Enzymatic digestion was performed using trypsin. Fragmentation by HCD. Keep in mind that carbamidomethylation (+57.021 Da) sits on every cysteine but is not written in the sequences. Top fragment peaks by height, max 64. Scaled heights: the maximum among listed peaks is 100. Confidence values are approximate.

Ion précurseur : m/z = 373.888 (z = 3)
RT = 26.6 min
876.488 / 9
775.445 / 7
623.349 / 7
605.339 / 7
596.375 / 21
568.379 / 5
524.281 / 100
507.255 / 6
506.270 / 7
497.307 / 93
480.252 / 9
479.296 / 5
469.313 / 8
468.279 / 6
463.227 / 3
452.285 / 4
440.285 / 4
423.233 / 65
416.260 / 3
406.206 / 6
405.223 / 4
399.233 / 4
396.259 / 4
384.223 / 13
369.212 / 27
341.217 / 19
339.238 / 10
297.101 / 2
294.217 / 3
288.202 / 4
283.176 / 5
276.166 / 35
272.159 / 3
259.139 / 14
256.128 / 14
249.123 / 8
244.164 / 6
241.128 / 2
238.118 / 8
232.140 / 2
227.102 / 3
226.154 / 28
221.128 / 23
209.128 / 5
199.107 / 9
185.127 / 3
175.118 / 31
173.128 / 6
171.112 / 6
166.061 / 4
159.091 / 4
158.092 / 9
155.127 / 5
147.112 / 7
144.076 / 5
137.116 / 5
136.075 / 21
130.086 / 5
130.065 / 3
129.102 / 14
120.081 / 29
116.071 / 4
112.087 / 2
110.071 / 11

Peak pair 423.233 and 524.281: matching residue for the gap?
The step is 101.048; threonine (T) has residue mass 101.048 and matches it.

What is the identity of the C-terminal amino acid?
Arginine, R.

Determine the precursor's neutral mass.
(m/z − 1.00728) × 3 = 1118.642 Da.

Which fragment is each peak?
  175.12 y1
  276.17 y2
  423.23 y3
  524.28 y4
  623.35 y5
  226.15 b2
  384.22 b4
  497.31 b5
  596.38 b6
  158.09 y1-NH3
  259.14 y2-NH3
  405.22 y3-H2O
  406.21 y3-NH3
  506.27 y4-H2O
  507.26 y4-NH3
  605.34 y5-H2O
  775.45 y7-H2O
  876.49 y8-H2O
  209.13 b2-NH3
  479.30 b5-H2O
  469.31 a5
  568.38 a6
  171.11 internal GL
  199.11 internal PT
  221.13 internal TF-CO
  238.12 internal PTG-H2O
  249.12 internal TF
  256.13 internal PTG
  272.16 internal TGL
  369.21 internal PTGL
  468.28 internal PTGLV
  112.09 imm. R-NH3
  120.08 imm. F

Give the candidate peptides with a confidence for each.
KPTGLVTFTR - 99%

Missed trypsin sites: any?
The peptide contains none.

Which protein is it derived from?
Poly(ADP-ribose) glycohydrolase (PARG, Q86W56), residues 690 to 699.

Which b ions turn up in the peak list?
b2, b4, b5 and b6.

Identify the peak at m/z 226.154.
It is b2 at m/z 226.154: the first 2 residues (KP), charge 1+.